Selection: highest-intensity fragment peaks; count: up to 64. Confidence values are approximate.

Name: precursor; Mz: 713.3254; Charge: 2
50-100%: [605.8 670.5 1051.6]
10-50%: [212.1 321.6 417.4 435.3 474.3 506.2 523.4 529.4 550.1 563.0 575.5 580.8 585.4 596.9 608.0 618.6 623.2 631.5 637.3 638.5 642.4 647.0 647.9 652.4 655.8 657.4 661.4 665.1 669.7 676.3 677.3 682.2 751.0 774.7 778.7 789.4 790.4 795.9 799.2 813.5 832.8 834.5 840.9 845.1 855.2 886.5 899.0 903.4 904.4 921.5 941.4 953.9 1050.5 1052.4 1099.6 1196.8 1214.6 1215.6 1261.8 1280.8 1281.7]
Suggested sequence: PNYFDHEFTQK
ID confidence: 99%
Other contenders: none
Mods: none
Elemental formula: C66H88N16O20
Cleavages seen: 8 of 10
Protein match: NADH oxidase (NOxase) (nox, Q601A3)
Protein's organism: Mesomycoplasma hyopneumoniae
Neutral mass: 1424.636 Da
Specificity: one end was not made by the enzyme
Peak assignments: {"y4": 523.4, "y5": 652.4, "y6": 789.4, "y7": 904.4, "y8": 1051.6, "y9": 1214.6, "y9(2+)": 608.0, "y10(2+)": 665.1, "b2": 212.1, "b5": 637.3, "b7": 903.4, "b8": 1050.5, "y7-18 or b7-17": 886.5, "y6 iso1": 790.4}

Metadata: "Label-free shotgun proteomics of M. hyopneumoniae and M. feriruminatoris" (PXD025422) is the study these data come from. Species listed for the study: Mesomycoplasma hyopneumoniae 232 and Mycoplasma feriruminatoris. Conditions of this sample: strain: 232; material: cells; medium: Hayflick medium without glucose with 0.5% sodium pyruvate; time: 48 h growth. Cleaved with trypsin. Fragmentation: CID; instrument: LTQ Orbitrap Velos. Fragments were measured at unit resolution, so match them within 0.5 m/z.